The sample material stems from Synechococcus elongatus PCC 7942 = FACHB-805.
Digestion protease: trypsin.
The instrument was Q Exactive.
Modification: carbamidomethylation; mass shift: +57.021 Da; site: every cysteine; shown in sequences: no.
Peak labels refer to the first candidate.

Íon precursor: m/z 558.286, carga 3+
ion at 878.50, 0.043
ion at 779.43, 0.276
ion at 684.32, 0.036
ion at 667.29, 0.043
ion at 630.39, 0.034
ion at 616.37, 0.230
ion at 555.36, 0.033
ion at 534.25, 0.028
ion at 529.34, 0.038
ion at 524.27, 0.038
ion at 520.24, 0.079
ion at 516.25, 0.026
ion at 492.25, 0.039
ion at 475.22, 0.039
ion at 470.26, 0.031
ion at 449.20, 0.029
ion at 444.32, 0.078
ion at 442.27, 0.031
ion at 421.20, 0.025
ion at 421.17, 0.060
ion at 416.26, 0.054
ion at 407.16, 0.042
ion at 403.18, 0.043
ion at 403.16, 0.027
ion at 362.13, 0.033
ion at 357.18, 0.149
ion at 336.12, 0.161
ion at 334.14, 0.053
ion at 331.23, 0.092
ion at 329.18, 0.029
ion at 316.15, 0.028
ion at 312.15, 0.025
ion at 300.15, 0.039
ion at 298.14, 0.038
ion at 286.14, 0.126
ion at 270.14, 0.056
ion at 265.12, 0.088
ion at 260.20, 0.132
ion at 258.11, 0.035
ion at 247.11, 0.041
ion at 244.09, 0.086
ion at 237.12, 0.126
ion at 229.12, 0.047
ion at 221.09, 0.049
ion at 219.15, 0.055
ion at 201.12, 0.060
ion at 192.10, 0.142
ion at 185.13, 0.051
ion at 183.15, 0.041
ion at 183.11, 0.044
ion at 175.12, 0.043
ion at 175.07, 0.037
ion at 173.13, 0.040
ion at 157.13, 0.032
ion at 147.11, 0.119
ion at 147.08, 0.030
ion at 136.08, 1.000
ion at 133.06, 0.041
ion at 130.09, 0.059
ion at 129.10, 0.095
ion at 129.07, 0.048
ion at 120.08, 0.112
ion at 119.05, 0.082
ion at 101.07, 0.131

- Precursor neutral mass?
  1671.836 Da [(m/z − 1.00728) × 3].

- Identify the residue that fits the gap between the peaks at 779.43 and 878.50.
  The observed gap, 99.07, agrees with the residue mass of valine (V), 99.07.

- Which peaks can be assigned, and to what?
  101.07 Q immonium | 129.10 y1-H2O | 130.09 y1-NH3 | 136.08 Y immonium | 147.08 internal-SS-CO | 147.11 y1 | 157.13 internal-LA-CO | 173.13 internal-SL-CO | 175.07 internal-SS | 183.11 internal-SL-H2O | 185.13 internal-LA | 201.12 internal-SL | 221.09 internal-YG | 229.12 internal-LD | 237.12 a2 | 244.09 internal-DQ | 247.11 b2-H2O | 260.20 y2 | 265.12 b2 | 286.14 internal-GDL | 298.14 internal-SLD-H2O | 300.15 internal-DLA | 316.15 internal-SLD | 331.23 y3 | 334.14 b3-H2O | 336.12 internal-YGD | 357.18 internal-LDQ | 403.18 internal-SSLD | 421.17 b4-H2O | 444.32 y4 | 449.20 internal-YGDL | 534.25 b5-H2O | 616.37 y6 | 667.29 b6 | 779.43 y7 | 878.50 y8

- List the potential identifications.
  1. YTSSLDQVYGDLALK, probability 0.99

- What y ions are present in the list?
  y1, y2, y3, y4, y6, y7 and y8.

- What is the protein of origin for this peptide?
  Photosystem II extrinsic protein O (psbO, P11472), residues 102 to 116.

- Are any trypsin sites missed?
  It has none.

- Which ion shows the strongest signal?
  m/z 136.08 corresponds to Y immonium, i.e. the immonium ion of tyrosine.